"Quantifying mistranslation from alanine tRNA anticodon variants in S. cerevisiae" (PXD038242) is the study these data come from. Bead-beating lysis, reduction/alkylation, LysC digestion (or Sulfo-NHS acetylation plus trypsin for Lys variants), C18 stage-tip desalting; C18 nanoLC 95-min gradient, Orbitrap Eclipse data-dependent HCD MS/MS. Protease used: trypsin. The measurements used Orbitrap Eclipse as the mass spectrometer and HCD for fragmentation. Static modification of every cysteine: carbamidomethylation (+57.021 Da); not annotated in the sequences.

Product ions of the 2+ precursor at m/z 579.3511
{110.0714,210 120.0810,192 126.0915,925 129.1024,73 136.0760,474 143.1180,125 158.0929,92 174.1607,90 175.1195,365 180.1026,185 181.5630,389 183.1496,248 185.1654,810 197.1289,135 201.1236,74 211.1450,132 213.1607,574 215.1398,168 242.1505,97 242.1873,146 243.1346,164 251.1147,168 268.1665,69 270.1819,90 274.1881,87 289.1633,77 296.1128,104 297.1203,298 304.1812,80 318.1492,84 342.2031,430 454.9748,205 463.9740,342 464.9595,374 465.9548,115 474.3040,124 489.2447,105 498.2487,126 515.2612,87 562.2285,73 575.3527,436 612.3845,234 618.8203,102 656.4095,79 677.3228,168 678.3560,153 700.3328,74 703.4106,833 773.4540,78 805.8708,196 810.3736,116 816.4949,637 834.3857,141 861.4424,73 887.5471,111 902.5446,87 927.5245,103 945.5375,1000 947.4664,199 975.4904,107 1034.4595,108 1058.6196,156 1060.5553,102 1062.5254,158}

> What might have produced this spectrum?
VLEIQTSLVR (confident)

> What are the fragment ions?
y8 = 945.5375 | y6 = 703.4106 | a2 = 185.1654 | y7 = 816.4949 | b2 = 213.1607 | y5 = 575.3527 | b3 = 342.2031 | y1 = 175.1195 | y9 = 1058.6196 | y4 = 474.3040 | y8-18 = 927.5245 | y1-17 = 158.0929 | y2 = 274.1881